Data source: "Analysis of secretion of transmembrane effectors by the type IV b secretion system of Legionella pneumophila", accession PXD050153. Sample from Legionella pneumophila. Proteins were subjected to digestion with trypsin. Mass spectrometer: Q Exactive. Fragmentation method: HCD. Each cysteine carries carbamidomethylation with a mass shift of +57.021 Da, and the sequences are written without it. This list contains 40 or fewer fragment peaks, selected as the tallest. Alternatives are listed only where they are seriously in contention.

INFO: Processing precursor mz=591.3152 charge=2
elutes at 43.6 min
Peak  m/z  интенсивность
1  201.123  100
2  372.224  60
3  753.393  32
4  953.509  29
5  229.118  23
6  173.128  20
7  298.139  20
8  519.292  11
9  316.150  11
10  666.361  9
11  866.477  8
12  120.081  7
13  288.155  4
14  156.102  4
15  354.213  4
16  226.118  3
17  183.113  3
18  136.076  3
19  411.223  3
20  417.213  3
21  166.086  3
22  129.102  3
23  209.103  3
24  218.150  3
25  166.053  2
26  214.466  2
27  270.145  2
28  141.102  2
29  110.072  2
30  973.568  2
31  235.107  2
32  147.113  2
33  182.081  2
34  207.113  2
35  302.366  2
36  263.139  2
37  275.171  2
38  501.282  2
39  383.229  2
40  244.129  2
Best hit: DISLSFFPGAK
Reliability: firm, 99%
Modifications: none | Mass error: +2.6 ppm | Bond coverage: 9 of 10 | From protein: Energy-dependent translational throttle protein EttA (ettA, A0A378K2R6) | Location: 24-34
Annotated peaks:
  147.113 y1
  218.150 y2
  275.171 y3
  372.224 y4
  519.292 y5
  666.361 y6
  753.393 y7
  866.477 y8
  953.509 y9
  229.118 b2
  316.150 b3
  129.102 y1-H2O
  354.213 y4-H2O
  298.139 b3-H2O
  411.223 b4-H2O
  201.123 a2
  288.155 a3
  207.113 internal-SF-CO
  226.118 internal-PGA
  235.107 internal-SF
  120.081 imm(F)